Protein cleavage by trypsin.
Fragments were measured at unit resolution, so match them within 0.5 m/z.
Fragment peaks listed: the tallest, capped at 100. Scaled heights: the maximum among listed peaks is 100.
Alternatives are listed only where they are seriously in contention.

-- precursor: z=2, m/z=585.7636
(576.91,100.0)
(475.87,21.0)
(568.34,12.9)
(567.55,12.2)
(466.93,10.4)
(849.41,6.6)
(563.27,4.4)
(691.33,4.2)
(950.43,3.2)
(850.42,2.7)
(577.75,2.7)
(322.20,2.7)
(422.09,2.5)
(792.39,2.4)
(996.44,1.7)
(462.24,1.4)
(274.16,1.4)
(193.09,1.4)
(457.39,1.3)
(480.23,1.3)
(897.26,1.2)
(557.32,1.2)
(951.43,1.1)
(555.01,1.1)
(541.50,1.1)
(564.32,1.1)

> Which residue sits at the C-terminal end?
Arginine (R)

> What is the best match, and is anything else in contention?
{"GYTGTQC[+57.0215]EVR": "firm"}

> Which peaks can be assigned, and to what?
ion	m/z
y2	274.16
y4	563.27
y5	691.33
y6	792.39
y7	849.41
y8	950.43
y8^2	475.87
b3	322.20
b5	480.23
b9	996.44
y8-H2O^2	466.93
b5-H2O	462.24
a2	193.09
precursor-H2O^2	576.91
y4 isotope	564.32
y7 isotope	850.42
y8 isotope	951.43

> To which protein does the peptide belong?
Fibropellin-1 (A0A8W8JHD7), residues 3931 to 3940; it is shared, with other genes numbering 1.

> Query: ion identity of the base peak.
m/z: 576.91 | Ion: precursor-H2O^2 | Description: the whole peptide after loss of water